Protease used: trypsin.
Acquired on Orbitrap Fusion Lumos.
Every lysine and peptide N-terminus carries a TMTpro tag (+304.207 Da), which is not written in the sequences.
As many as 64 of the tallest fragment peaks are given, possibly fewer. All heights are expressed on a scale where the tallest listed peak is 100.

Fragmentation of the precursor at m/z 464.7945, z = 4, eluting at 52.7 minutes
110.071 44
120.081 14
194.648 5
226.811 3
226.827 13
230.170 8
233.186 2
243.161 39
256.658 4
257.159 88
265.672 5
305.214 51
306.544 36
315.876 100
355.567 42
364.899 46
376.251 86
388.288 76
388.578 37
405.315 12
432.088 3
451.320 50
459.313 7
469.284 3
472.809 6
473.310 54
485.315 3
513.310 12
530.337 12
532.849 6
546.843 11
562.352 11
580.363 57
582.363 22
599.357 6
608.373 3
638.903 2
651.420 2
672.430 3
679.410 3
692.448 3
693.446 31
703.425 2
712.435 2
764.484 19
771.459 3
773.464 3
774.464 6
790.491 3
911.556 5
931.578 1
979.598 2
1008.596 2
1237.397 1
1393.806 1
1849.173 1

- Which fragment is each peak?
  y_1 +K 451.320
y_2 +E 580.363
y_3 +L 693.446
y_4 +A 764.484
y_5 +F 911.556
y_6²⁺ +K 672.430
b_1 +A 376.251
b_2 +H 513.310
b_2²⁺ 257.159
b_3²⁺ +K 473.310
b_3³⁺ 315.876
b_4²⁺ +F 546.843
b_4³⁺ 364.899
b_5²⁺ +A 582.363
b_5³⁺ 388.578
b_6²⁺ +L 638.903
b_7²⁺ +E 703.425
b_7³⁺ 469.284
y_2-H2O 562.352
a_2 485.315
Imm-H 110.071
Imm-F 120.081
whole tag 305.214

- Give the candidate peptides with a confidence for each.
  #1 AHKFALEK, very strong, 99%

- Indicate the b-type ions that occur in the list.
  b1, b2, b3, b4, b5, b6 and b7.

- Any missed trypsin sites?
  1 altogether: after K3.